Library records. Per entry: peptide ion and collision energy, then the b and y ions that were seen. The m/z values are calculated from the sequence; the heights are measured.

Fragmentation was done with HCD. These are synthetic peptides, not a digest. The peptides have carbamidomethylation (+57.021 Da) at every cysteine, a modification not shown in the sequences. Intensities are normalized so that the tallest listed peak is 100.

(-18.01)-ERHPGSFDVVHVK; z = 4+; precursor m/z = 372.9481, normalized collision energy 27
147.113 : 9% "y1"
192.124 : 12% "y3(2+)"
203.103 : 7% "b3(2+)"
241.658 : 8% "y4(2+)"
246.181 : 12% "y2"
265.130 : 1% "b7(3+)"
268.140 : 21% "b2"
280.140 : 6% "b5(2+)"
291.192 : 6% "y5(2+)"
323.656 : 11% "b6(2+)"
362.198 : 17% "y10(3+)"
383.240 : 30% "y3"
397.191 : 7% "b7(2+)"
405.199 : 34% "b3"
415.204 : 2% "b11(3+)"
422.240 : 2% "y7(2+)"
454.704 : 100% "b8(2+)"
465.756 : 1% "y8(2+)"
482.309 : 22% "y4"
494.267 : 3% "y9(2+)"
542.793 : 2% "y10(2+)"
559.274 : 3% "b5"
581.377 : 5% "y5"
646.306 : 3% "b6"
696.404 : 6% "y6"
793.374 : 1% "b7"
843.472 : 1% "y7"
908.401 : 12% "b8"
1007.469 : 2% "b9"

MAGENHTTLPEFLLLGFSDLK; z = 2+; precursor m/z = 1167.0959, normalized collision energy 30
147.113 : 17% "y1"
203.085 : 2% "b2"
260.106 : 1% "b3"
260.197 : 46% "y2"
375.224 : 13% "y3"
389.149 : 7% "b4"
462.256 : 31% "y4"
503.192 : 2% "b5"
591.266 : 7% "b11(2+)"
609.324 : 18% "y5"
640.251 : 47% "b6"
664.801 : 25% "b12(2+)"
666.346 : 89% "y6"
721.343 : 17% "b13(2+)"
741.298 : 41% "b7"
777.885 : 9% "b14(2+)"
779.430 : 49% "y7"
842.346 : 30% "b8"
892.514 : 25% "y8"
916.004 : 6% "y16(2+)"
955.430 : 82% "b9"
1005.598 : 12% "y9"
1066.057 : 3% "y19(2+)"
1152.666 : 12% "y10"
1181.526 : 9% "b11"
1281.709 : 3% "y11"
1328.594 : 11% "b12"
1378.762 : 100% "y12"
1441.678 : 13% "b13"
1491.846 : 14% "y13"
1554.762 : 11% "b14"
1592.893 : 18% "y14"
1667.846 : 7% "b15"
1693.941 : 13% "y15"

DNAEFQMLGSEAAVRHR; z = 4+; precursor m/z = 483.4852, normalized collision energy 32
175.119 : 10% "y1"
230.077 : 8% "b2"
301.114 : 5% "b3"
312.178 : 2% "y2"
355.214 : 6% "y6(2+)"
419.736 : 3% "y7(2+)"
430.157 : 9% "b4"
463.252 : 9% "y8(2+)"
491.762 : 100% "y9(2+)"
548.305 : 41% "y10(2+)"
577.225 : 5% "b5"
613.825 : 22% "y11(2+)"
677.854 : 2% "y12(2+)"
705.284 : 4% "b6"
751.388 : 2% "y13(2+)"
836.324 : 2% "b7"

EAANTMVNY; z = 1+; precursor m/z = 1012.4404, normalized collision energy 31
182.081 : 8% "y1"
201.087 : 27% "b2"
272.124 : 32% "b3"
296.124 : 55% "y2"
386.167 : 48% "b4"
395.193 : 20% "y3"
487.215 : 100% "b5"
526.233 : 5% "y4"
618.255 : 52% "b6"
717.324 : 15% "b7"
831.367 : 5% "b8"

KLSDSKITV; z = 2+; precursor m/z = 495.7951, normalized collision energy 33
118.086 : 11% "y1"
219.134 : 100% "y2"
242.186 : 17% "b2"
329.218 : 13% "b3"
332.218 : 4% "y3"
386.732 : 9% "b7(2+)"
437.256 : 17% "b8(2+)"
444.245 : 23% "b4"
460.313 : 6% "y4"
531.277 : 87% "b5"
547.345 : 15% "y5"
659.372 : 55% "b6"
662.372 : 6% "y6"
749.404 : 43% "y7"
772.456 : 34% "b7"
862.488 : 19% "y8"
873.504 : 6% "b8"